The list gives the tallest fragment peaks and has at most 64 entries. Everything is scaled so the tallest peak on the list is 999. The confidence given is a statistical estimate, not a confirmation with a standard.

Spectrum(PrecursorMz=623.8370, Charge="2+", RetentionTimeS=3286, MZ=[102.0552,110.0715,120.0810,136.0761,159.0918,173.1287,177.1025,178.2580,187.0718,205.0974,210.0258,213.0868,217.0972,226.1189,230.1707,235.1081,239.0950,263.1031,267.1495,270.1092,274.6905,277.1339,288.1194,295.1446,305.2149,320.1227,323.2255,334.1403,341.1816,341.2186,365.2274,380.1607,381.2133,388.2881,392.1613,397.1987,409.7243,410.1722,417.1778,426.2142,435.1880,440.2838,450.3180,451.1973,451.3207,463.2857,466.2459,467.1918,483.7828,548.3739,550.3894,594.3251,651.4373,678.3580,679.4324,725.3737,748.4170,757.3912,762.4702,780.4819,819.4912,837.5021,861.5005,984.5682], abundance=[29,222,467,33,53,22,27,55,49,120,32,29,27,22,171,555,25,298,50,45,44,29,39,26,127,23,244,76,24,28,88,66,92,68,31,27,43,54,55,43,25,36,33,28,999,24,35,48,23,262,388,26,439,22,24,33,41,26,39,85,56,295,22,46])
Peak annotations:
ion	m/z
y(1) +K[TMTpro]	451.3207
y(2) +V	550.3894
y(3) +T	651.4373
y(4) +E	780.4819
y(5) +G	837.5021
y(6) +F	984.5682
b(2) +DF	263.1031
b(3) +F	410.1722
b(4) +G	467.1918
y(4)-H2O	762.4702
y(5)-H2O	819.4912
y(6)-H2O++	483.7828
b(3)-H2O	392.1613
a(2)	235.1081
int FG-CO	177.1025
int GE	187.0718
int FG	205.0974
int FF-CO	267.1495
int GET-H2O	270.1092
int GET	288.1194
int FF	295.1446
int FGE	334.1403
int FGET	435.1880
immonium E	102.0552
immonium F	120.0810
tag ion	305.2149
Best match: DFFGETVK[TMTpro], 0.99
Elemental formula: C52[13C]7H88N10[15N]2O17
Calculated mass: 1245.6566 Da
Explained intensity: 67%
Bond coverage: 6 of 7
From protein: Glutathione S-transferase kappa 1 (Gstk1, Q9DCM2)
Location: 86-93

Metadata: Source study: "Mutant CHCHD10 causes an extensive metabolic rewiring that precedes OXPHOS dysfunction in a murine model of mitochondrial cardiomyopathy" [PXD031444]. The analysed material came from Mus musculus. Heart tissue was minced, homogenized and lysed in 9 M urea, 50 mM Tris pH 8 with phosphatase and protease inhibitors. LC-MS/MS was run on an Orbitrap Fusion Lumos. The sample: material: heart. The digesting enzyme was trypsin. Acquisition details: instrument Orbitrap Fusion Lumos, fragmentation HCD.